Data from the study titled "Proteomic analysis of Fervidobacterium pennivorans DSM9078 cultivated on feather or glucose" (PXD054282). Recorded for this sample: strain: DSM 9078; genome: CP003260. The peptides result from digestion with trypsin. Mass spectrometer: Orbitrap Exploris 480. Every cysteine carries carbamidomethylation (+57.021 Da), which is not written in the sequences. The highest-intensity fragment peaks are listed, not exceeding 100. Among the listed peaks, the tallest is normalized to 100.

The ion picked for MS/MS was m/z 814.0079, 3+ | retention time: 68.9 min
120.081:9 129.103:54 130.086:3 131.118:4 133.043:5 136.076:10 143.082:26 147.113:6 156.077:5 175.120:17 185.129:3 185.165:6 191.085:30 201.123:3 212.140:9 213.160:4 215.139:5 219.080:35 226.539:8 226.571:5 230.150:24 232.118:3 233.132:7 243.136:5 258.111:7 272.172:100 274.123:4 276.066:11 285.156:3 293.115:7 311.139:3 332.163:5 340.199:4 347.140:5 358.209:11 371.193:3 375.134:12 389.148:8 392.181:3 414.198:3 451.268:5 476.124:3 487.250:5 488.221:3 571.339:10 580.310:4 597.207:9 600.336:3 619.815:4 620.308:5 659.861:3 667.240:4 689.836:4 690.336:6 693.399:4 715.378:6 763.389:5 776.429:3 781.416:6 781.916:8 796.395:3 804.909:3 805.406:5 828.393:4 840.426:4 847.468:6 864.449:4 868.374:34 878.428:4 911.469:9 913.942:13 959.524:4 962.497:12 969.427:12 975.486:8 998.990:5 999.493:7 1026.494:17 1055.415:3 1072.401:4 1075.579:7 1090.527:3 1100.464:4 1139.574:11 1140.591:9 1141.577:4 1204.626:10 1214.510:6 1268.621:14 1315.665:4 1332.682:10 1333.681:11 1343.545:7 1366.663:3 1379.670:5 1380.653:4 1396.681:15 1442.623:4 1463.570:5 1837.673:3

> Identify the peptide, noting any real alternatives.
1. SMICDVYEVENMTPCSHDPR (99%)

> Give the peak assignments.
133.043 → Imm-C(cam)
136.076 → Imm-Y
175.120 → y1
191.085 → a2
219.080 → b2
272.172 → y2
332.163 → b3
347.140 → internal NMT
375.134 → internal CDV
389.148 → internal ICD
392.181 → internal VYE
488.221 → internal ICDV
597.207 → internal PCSHD
868.374 → y7
969.427 → y8
1100.464 → y9
1214.510 → y10
1343.545 → y11
1442.623 → y12

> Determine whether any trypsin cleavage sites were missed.
The peptide contains none.

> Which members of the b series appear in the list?
b2 and b3.

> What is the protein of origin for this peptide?
Glutamine synthetase, type I (Ferpe_1870, H9UEH6), residues 86 to 105.